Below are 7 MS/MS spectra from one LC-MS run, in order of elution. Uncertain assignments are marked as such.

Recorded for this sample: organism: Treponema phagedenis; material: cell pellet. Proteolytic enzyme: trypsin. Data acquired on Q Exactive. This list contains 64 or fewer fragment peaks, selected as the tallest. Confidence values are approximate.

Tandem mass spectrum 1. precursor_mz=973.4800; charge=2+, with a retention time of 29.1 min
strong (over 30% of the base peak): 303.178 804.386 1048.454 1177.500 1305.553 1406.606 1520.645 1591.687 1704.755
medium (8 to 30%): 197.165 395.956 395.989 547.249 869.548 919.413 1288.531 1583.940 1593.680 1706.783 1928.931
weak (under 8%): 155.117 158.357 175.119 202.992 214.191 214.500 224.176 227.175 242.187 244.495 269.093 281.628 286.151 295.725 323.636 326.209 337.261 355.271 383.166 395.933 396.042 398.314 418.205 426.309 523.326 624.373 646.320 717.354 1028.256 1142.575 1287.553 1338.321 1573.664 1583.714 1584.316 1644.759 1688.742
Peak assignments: 175.119 [y1 +R], 303.178 [y2 +Q], 418.205 [y3 +D], 547.249 [y4 +E], 646.320 [y5 +V], 717.354 [y6 +A], 804.386 [y7 +S], 919.413 [y8 +D], 1048.454 [y9 +E], 1177.500 [y10 +E], 1305.553 [y11 +Q], 1406.606 [y12 +T], 1520.645 [y13 +N], 1591.687 [y14 +A], 1704.755 [y15 +L], 242.187 [b2 +KI], 355.271 [b3 +L], 426.309 [b4 +A], 1142.575 [b10], 286.151 [y2-NH3], 1287.553 [y11-H2O], 1288.531 [y11-NH3], 1573.664 [y14-H2O], 224.176 [b2-H2O], 337.261 [b3-H2O], 523.326 [b5-NH3], 624.373 [b6-NH3], 214.191 [a2], 398.314 [a4], 227.175 [internal IL]
Candidate: KILANTQEEDSAVEDQR
ID confidence: almost certain
Formula: C79H132N24O33 | Backbone bonds with an ion: 15 of 16 | Observed mass: 1944.945 Da

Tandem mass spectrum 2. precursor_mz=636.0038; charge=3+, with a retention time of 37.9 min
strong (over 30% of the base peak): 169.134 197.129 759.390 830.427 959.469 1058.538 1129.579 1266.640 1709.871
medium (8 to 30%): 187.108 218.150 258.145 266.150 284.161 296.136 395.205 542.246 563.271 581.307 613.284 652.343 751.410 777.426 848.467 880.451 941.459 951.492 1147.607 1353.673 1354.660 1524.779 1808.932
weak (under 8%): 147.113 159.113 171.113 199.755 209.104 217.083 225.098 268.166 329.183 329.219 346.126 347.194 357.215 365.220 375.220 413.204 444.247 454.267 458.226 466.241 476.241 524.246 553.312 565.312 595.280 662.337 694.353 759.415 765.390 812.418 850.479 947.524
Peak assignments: 147.113 [y1 +K], 218.150 [y2 +A], 347.194 [y3 +E], 476.241 [y4 +E], 563.271 [y5 +S], 662.337 [y6 +V], 759.390 [y7 +P], 830.427 [y8 +A], 959.469 [y9 +E], 1058.538 [y10 +V], 1129.579 [y11 +A], 1266.640 [y12 +H], 1353.673 [y13 +S], 1709.871 [y17], 1808.932 [y18 +V], 197.129 [b2 +PV], 284.161 [b3 +S], 454.267 [b5 +VA], 777.426 [b8 +VSH], 848.467 [b9 +A], 947.524 [b10 +V], 1147.607 [b12 +EA], 880.451 [b18(2+)], 329.183 [y3-H2O], 458.226 [y4-H2O], 812.418 [y8-H2O], 941.459 [y9-H2O], 266.150 [b3-H2O], 365.220 [b4-H2O], 759.415 [b8-H2O], 169.134 [a2], 159.113 [internal VS-CO], 171.113 [internal VA], 187.108 [internal VS], 209.104 [internal HA], 217.083 [internal SE], 225.098 [internal SH], 258.145 [internal SVA], 268.166 [internal APV], 296.136 [internal SHA], 346.126 [internal SEE], 357.215 [internal VSVA], 395.205 [internal AVSH], 413.204 [internal PVSE], 542.246 [internal PVSEE], 613.284 [internal PVSEEA]
Candidate: PVSVAVSHAVEAPVSEEAK
ID confidence: almost certain
Formula: C83H136N22O29 | Backbone bonds with an ion: 17 of 18 | From protein: Flagellar filament outer layer protein (flaA, A0A0B7GZY3) | Observed mass: 1904.990 Da

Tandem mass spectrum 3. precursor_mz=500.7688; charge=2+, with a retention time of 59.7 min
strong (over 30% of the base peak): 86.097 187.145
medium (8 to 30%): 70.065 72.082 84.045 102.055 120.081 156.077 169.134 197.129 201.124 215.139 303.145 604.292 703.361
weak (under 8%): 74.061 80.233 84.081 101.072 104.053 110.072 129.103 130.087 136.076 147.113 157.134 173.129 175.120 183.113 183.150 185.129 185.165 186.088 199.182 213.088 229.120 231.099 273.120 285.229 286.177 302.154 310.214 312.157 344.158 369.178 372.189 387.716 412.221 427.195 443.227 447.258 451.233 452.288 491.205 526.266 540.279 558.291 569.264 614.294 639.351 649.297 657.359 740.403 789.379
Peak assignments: 156.077 [y1 +H], 303.145 [y2 +F], 491.205 [y4 +GM], 604.292 [y5 +L], 703.361 [y6 +V], 201.124 [b2 +LS], 183.113 [b2-H2O], 173.129 [a2], 169.134 [internal PV-CO], 197.129 [internal PV], 302.154 [internal LGM], 310.214 [internal PVL], 70.065 [imm(P)], 72.082 [imm(V)], 86.097 [imm(L/I)], 104.053 [imm(M)], 110.072 [imm(H)], 120.081 [imm(F)]
Candidate: LSPVLGMFH
ID confidence: almost certain
Formula: C47H73N11O11S | Backbone bonds with an ion: 6 of 8 | From protein: Aldehyde-alcohol dehydrogenase (adhE, A0A0B7H3C5) | Observed mass: 999.523 Da

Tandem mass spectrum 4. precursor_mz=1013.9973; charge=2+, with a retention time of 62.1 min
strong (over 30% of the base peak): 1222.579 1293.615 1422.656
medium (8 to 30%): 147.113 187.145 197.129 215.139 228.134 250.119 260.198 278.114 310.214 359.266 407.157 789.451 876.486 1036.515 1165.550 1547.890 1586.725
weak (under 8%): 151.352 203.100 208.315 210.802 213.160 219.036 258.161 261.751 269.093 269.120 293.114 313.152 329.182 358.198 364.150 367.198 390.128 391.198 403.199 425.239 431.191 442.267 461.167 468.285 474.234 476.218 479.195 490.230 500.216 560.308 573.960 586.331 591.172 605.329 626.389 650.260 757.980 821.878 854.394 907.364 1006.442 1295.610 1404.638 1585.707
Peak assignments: 147.113 [y1 +K], 260.198 [y2 +L], 359.266 [y3 +V], 626.389 [y6 +N[Ammonia-loss]GI], 789.451 [y7 +Y], 876.486 [y8 +S], 1036.515 [y9 +C[Carbamidomethyl]], 1165.550 [y10 +E], 1222.579 [y11 +G], 1293.615 [y12 +A], 1422.656 [y13 +E], 215.139 [b2 +LT], 442.267 [b4 +IN], 605.329 [b5 +Y], 1404.638 [y13-H2O], 197.129 [b2-H2O], 310.214 [b3-H2O], 425.239 [b4-NH3], 187.145 [a2], 213.160 [internal IV], 228.134 [internal IN], 250.119 [internal NY-CO], 278.114 [internal NY], 293.114 [internal YE], 329.182 [internal TIN], 364.150 [internal YEA], 367.198 [internal N[Ammonia-loss]GIV], 391.198 [internal INY], 407.157 [internal NYE], 431.191 [internal YN[Ammonia-loss]GI]
Candidate: LTINYEAGEC[Carbamidomethyl]SYN[Ammonia-loss]GIVLK
ID confidence: more likely than not
Observed mass: 2025.980 Da

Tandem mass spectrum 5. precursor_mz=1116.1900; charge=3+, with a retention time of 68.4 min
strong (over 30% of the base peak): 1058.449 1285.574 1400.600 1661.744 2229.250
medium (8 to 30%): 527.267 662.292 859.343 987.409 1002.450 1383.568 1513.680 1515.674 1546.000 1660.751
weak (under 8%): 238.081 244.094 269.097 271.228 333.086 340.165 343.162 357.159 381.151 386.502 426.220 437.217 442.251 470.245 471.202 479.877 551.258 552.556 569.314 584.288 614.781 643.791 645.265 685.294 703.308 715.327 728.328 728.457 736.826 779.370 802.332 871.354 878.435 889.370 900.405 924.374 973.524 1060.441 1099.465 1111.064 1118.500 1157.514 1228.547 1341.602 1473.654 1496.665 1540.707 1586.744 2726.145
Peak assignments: 426.220 [y3 +NHR], 527.267 [y4 +T], 802.332 [y6 +C[Carbamidomethyl]D], 859.343 [y7 +G], 987.409 [y8 +Q], 1058.449 [y9 +A], 1157.514 [y10 +V], 1228.547 [y11 +A], 614.781 [y11(2+)], 1285.574 [y12 +G], 1400.600 [y13 +N[Deamidated]], 1513.680 [y14 +I], 1660.751 [y15 +F], 703.308 [b6], 889.370 [b8 +DA], 1002.450 [b9 +I], 1341.602 [b12 +NPQ], 736.826 [b13(2+) +M], 1383.568 [y13-NH3], 1496.665 [y14-NH3], 685.294 [b6-H2O], 871.354 [b8-H2O], 1099.465 [b10-NH3], 662.292 [b12-H2O(2+)], 728.328 [b13-NH3(2+)], 244.094 [internal N[Deamidated]GA], 333.086 [internal GC[Carbamidomethyl]D], 340.165 [internal NPQ], 343.162 [internal N[Deamidated]GAV], 357.159 [internal PQM], 470.245 [internal PQML], 471.202 [internal NPQM], 569.314 [internal PQMLV], 1661.744 [y15 isotope]
Candidate: TDKDGWDAINPQMLVFIN[Deamidated]GAVAQGC[Carbamidomethyl]DTNHR picked at isotope +2
ID confidence: highly likely
Formula: C142H218N42O48S2 | Backbone bonds with an ion: 17 of 29 | Observed mass: 3345.548 Da (M+2 peak)

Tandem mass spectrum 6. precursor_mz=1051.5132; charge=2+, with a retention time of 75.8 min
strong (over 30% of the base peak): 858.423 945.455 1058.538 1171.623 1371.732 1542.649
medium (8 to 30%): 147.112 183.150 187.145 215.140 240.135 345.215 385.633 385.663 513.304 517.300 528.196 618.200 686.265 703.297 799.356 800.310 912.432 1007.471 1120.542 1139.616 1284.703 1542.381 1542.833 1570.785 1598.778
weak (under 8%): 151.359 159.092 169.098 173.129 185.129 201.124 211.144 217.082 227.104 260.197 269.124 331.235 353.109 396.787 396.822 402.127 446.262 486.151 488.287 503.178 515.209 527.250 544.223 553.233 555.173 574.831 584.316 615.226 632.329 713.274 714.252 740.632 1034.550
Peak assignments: 147.112 [y1 +K], 260.197 [y2 +L], 331.235 [y3 +A], 446.262 [y4 +D], 517.300 [y5 +A], 632.329 [y6 +D], 858.423 [y8 +PE], 945.455 [y9 +S], 1058.538 [y10 +L], 1171.623 [y11 +I], 1284.703 [y12 +I], 1371.732 [y13 +S], 217.082 [b2 +N[Deamidated]T], 503.178 [b5 +GND], 618.200 [b6 +D], 486.151 [b5-NH3], 713.274 [b7-H2O], 714.252 [b7-NH3], 800.310 [b8-H2O], 173.129 [internal LS-CO], 185.129 [internal AL], 201.124 [internal LS], 227.104 [internal PE], 402.127 [internal GNDD], 528.196 [internal PEDAD]
Candidate: N[Deamidated]TGNDDLSIILSPEDADALK
ID confidence: highly likely
Also possible: NTGN[Deamidated]DDLSIILSPEDADALK (less likely)
Formula: C88H144N22O37 | Backbone bonds with an ion: 15 of 19 | From protein: V-type ATP synthase subunit E (atpE, A0A0B7GQ60) | Observed mass: 2101.012 Da

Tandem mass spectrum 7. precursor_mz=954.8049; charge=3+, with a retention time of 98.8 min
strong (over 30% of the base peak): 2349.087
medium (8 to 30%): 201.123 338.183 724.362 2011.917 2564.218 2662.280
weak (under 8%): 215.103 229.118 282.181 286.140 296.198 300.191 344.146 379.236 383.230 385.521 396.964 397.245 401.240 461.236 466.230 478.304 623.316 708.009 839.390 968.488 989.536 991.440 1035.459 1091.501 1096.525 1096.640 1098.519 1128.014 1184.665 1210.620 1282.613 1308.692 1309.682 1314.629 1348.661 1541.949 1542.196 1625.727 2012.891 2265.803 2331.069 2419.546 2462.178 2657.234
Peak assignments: 338.183 [y2 +YR], 724.362 [y6], 839.390 [y7 +D], 1096.525 [y10 +GTV], 1314.629 [y12 +AF], 2349.087 [y22], 2462.178 [y23 +L], 2662.280 [y25 +VT], 201.123 [b2 +TV], 300.191 [b3 +V], 401.240 [b4 +T], 2331.069 [y22-H2O], 282.181 [b3-H2O], 383.230 [b4-H2O], 215.103 [internal VD]
Candidate: TVVTLPASISEIAEDAFGTVDSIADYR with a sodium ion in place of a proton (+21.982 Da); the site is not settled
ID confidence: about even
Observed mass: 2861.393 Da